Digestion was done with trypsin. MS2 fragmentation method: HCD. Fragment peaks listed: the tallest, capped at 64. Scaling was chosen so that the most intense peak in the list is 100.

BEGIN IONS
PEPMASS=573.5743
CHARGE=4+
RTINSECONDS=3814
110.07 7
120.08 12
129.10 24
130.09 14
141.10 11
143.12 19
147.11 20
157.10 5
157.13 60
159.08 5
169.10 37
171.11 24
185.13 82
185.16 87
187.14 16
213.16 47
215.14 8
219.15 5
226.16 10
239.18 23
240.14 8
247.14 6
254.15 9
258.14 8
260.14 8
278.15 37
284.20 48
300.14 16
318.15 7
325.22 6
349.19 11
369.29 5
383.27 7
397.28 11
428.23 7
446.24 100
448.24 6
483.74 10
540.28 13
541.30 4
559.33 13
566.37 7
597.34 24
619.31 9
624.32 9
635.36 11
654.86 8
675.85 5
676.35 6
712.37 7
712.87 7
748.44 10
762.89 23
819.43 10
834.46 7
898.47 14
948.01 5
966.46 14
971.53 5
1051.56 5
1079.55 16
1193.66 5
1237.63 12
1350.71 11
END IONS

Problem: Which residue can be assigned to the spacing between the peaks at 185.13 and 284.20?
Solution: Peak-to-peak difference 99.07; matches valine (V), residue mass 99.07.

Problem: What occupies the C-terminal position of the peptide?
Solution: The residue is lysine (K).

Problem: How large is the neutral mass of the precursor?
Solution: First m/z − 1.00728, then × 4: 2290.268 Da.

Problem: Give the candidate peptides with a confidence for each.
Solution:
1. IAVLVGTITDDLRVHEIPAMK | confident

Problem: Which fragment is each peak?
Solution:
y1 147.11
y2 278.15
y3 349.19
y4 446.24
y5 559.33
y10²⁺ 597.34
y11²⁺ 654.86
y12²⁺ 712.37
y13²⁺ 762.89
y14²⁺ 819.43
y16²⁺ 898.47
y17²⁺ 948.01
b2 185.13
b3 284.20
b4 397.28
y1-H2O 129.10
y1-NH3 130.09
y2-H2O 260.14
y4-H2O 428.23
a2 157.13
a4 369.29
internal PA-CO 141.10
internal AV-CO 143.12
internal VG 157.10
internal GT 159.08
internal PA 169.10
internal AV 171.11
internal VL-CO 185.16
internal TI-CO 187.14
internal VL 213.16
internal TI 215.14
internal VGT-H2O 240.14
internal VGT 258.14
internal PAM 300.14
internal AVLV 383.27
imm. H 110.07
y12²⁺ iso1 712.87

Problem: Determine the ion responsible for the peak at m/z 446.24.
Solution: The ion at m/z 446.24 is y4, corresponding to the last 4 residues (PAMK), charge 1+.

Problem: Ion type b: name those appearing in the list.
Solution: b2, b3 and b4.

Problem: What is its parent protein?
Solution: Large ribosomal subunit protein eL18y (RPL18B, P42791), residues 78 to 98 (shared; other genes: 4).